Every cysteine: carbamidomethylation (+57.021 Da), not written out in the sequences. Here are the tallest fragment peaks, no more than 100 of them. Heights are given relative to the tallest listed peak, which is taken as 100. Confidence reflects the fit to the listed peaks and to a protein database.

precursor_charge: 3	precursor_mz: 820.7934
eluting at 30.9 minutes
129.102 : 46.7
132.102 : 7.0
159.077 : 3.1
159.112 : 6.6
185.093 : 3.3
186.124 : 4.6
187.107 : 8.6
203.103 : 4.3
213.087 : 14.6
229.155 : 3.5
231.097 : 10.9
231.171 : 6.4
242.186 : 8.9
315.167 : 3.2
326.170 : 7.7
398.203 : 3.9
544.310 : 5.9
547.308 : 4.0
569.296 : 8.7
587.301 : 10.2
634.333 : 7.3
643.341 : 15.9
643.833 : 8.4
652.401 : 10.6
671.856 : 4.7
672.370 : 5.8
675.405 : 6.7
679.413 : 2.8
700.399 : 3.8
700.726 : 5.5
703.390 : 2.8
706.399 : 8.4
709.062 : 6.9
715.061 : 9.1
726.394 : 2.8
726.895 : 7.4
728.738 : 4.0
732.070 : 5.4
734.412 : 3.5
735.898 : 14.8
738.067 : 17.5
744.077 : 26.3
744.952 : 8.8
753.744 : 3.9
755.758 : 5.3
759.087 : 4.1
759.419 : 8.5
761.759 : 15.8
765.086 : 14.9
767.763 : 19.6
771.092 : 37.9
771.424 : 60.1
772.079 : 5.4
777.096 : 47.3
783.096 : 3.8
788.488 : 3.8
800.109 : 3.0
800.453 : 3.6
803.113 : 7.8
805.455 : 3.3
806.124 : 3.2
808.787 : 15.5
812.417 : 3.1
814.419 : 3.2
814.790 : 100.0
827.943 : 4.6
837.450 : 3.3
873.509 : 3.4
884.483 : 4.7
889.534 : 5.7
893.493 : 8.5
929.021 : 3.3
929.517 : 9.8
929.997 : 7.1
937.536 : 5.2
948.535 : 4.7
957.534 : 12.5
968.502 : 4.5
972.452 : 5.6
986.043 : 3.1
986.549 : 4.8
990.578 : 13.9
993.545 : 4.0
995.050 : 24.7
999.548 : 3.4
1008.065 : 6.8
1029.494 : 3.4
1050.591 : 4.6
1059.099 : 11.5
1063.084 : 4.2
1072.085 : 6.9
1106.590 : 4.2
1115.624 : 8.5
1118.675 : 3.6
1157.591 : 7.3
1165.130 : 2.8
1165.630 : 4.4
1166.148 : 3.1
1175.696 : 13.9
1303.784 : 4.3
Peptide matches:
1. ETLKDQQEGKKGKTTIKTGASVL (confidence 99%)
Modifications: none; Precursor error: -0.5 ppm; Matched intensity: 51%; Bond coverage: 20 of 22; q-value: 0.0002; Protein match: ATP-dependent RNA helicase DDX1 (DDX1, Q92499); Observed mass: 2459.358 Da
Fragment ions:
132.10	y1
159.08	TG internal
159.11	SV-CO internal
186.12	GK internal
187.11	SV internal
203.10	a2
213.09	b2-H2O
231.10	b2
231.17	y2
242.19	LK internal
315.17	EGK internal
326.17	b3-H2O
547.31	y6
569.30	b5-H2O
587.30	b5
634.33	b11-H2O²⁺
643.34	b11²⁺
652.40	y13²⁺
671.86	b12²⁺
675.41	y7
706.40	y20³⁺
726.90	b13-H2O²⁺
735.90	b13²⁺
744.95	y15²⁺
788.49	y8
814.79	precursor-H2O³⁺
827.94	b15-H2O²⁺
873.51	y17²⁺
884.48	b16-H2O²⁺
889.53	y9
893.49	b16²⁺
929.02	y18-NH3²⁺
937.54	y18²⁺
948.54	b17-H2O²⁺
957.53	b17²⁺
972.45	b8
986.04	y19-H2O²⁺
986.55	y19-NH3²⁺
990.58	y10
995.05	y19²⁺
999.55	b18-NH3²⁺
1008.07	b18²⁺
1029.49	b9
1050.59	y20-NH3²⁺
1059.10	y20²⁺
1063.08	b20-H2O²⁺
1072.09	b20²⁺
1106.59	b21-H2O²⁺
1118.68	y11
1157.59	b10
1165.13	b22²⁺
1165.63	b22²⁺ iso1
1166.15	y22²⁺
1175.70	y12
1303.78	y13

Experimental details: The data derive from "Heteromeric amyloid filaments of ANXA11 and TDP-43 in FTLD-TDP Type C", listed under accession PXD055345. The sample was taken from Homo sapiens. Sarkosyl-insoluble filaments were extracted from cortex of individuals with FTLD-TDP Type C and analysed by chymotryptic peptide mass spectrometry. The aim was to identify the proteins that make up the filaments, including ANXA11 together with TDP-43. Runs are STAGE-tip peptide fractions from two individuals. Experimental condition: material: prefrontal cortex, sarkosyl-insoluble filament extract; clinical group: FTLD-TDP type C; extract: sarkosyl-insoluble, chymotrypsin digest; fraction: 4. Cleaved with chymotrypsin. Instrument = Q Exactive Plus; fragmentation = HCD.